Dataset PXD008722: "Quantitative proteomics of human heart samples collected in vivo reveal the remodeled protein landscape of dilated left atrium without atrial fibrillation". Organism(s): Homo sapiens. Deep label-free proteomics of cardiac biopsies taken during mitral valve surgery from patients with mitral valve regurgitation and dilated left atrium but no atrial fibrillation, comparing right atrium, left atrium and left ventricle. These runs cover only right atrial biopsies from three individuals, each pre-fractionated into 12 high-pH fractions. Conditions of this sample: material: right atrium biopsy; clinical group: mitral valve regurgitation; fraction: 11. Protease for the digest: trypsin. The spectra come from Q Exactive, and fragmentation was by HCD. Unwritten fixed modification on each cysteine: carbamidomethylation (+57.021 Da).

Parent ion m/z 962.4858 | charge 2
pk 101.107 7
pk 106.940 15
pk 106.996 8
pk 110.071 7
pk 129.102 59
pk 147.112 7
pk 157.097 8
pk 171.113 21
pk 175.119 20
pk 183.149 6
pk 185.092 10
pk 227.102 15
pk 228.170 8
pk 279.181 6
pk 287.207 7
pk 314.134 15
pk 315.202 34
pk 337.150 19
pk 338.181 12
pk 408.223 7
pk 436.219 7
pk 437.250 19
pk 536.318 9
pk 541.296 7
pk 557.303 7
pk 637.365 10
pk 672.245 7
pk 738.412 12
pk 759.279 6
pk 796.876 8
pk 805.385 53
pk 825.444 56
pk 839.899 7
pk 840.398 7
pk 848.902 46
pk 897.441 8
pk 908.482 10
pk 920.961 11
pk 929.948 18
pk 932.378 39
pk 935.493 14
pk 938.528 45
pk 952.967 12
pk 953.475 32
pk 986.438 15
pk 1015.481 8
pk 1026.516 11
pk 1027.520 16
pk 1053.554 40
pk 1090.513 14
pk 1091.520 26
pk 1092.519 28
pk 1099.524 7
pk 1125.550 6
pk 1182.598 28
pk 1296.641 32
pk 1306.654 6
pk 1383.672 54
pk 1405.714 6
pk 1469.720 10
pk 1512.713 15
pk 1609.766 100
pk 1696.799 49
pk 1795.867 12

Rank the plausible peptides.
KVSPESNEDISTTVVYR (firm)

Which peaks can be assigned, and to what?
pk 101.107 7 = a1
pk 106.940 15 = n/a
pk 106.996 8 = n/a
pk 110.071 7 = n/a
pk 129.102 59 = n/a
pk 147.112 7 = n/a
pk 157.097 8 = internal SP-CO
pk 171.113 21 = n/a
pk 175.119 20 = y1
pk 183.149 6 = n/a
pk 185.092 10 = internal SP
pk 227.102 15 = internal PE
pk 228.170 8 = b2
pk 279.181 6 = n/a
pk 287.207 7 = a3
pk 314.134 15 = internal SPE
pk 315.202 34 = b3
pk 337.150 19 = n/a
pk 338.181 12 = y2
pk 408.223 7 = n/a
pk 436.219 7 = n/a
pk 437.250 19 = y3
pk 536.318 9 = y4
pk 541.296 7 = b5
pk 557.303 7 = n/a
pk 637.365 10 = y5
pk 672.245 7 = internal PESNED
pk 738.412 12 = y6
pk 759.279 6 = n/a
pk 796.876 8 = y14-NH3++
pk 805.385 53 = y14++
pk 825.444 56 = y7
pk 839.899 7 = y15-H2O++
pk 840.398 7 = y15-H2O++ iso1
pk 848.902 46 = y15++
pk 897.441 8 = n/a
pk 908.482 10 = n/a
pk 920.961 11 = n/a
pk 929.948 18 = n/a
pk 932.378 39 = n/a
pk 935.493 14 = n/a
pk 938.528 45 = y8
pk 952.967 12 = n/a
pk 953.475 32 = precursor-H2O++
pk 986.438 15 = b9
pk 1015.481 8 = n/a
pk 1026.516 11 = n/a
pk 1027.520 16 = n/a
pk 1053.554 40 = y9
pk 1090.513 14 = n/a
pk 1091.520 26 = n/a
pk 1092.519 28 = n/a
pk 1099.524 7 = b10
pk 1125.550 6 = n/a
pk 1182.598 28 = y10
pk 1296.641 32 = y11
pk 1306.654 6 = n/a
pk 1383.672 54 = y12
pk 1405.714 6 = n/a
pk 1469.720 10 = b14-H2O
pk 1512.713 15 = y13
pk 1609.766 100 = y14
pk 1696.799 49 = y15
pk 1795.867 12 = y16

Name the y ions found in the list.
y1, y2, y3, y4, y5, y6, y7, y8, y9, y10, y11, y12, y13, y14, y15 and y16.

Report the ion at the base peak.
The identity of the m/z 1609.766 peak is y14: the last 14 residues (PESNEDISTTVVYR), charge 1+.

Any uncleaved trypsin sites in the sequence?
Total missed: 1 (after K1).